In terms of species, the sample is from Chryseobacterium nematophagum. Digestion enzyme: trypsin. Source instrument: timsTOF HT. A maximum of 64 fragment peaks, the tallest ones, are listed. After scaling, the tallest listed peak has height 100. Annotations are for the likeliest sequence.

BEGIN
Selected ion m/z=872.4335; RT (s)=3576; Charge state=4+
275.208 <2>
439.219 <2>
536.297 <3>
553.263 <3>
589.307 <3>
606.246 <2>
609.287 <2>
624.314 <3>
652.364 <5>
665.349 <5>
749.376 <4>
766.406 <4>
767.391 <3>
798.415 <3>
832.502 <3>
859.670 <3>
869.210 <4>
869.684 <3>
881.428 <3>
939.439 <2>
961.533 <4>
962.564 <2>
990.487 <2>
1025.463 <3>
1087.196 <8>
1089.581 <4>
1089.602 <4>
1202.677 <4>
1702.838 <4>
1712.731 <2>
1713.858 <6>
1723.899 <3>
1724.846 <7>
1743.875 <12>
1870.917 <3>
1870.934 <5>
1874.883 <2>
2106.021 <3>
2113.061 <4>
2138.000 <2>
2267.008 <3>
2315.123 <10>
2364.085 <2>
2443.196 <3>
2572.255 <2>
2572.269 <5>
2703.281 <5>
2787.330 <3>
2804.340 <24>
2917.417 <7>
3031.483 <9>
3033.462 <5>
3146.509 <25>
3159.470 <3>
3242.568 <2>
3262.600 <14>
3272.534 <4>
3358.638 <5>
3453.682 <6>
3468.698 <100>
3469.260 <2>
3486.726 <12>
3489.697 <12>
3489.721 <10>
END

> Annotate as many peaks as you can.
y(2)	275.208
b(4)-NH3	439.219
y(9)-H2O^2	536.297
b(5)-NH3	553.263
y(15)^3	624.314
y(11)^2	652.364
b(6)-H2O	665.349
b(7)-H2O	766.406
b(7)-NH3	767.391
y(13)^2	798.415
y(7)	832.502
y(8)	961.533
y(27)^3	1087.196
y(9)	1089.602
y(10)	1202.677
y(14)	1723.899
y(15)	1870.934
b(16)-NH3	1874.883
y(17)	2113.061
b(19)-H2O	2267.008
y(19)	2315.123
y(20)	2443.196
y(21)	2572.255
y(22)	2703.281
y(23)-NH3	2787.330
y(23)	2804.340
y(24)	2917.417
y(25)	3031.483
y(26)	3146.509
y(27)-NH3	3242.568
y(28)	3358.638
precursor	3486.726

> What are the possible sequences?
QVLDNLTMEKSDLEM(ox)QYETLQEELMALKK (0.98)

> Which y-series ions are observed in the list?
y2, y7, y8, y9, y10, y11, y13, y14, y15, y17, y19, y20, y21, y22, y23, y24, y25, y26, y27 and y28.

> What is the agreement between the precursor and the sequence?
Calculated m/z: 872.4318; error: +2.0 ppm.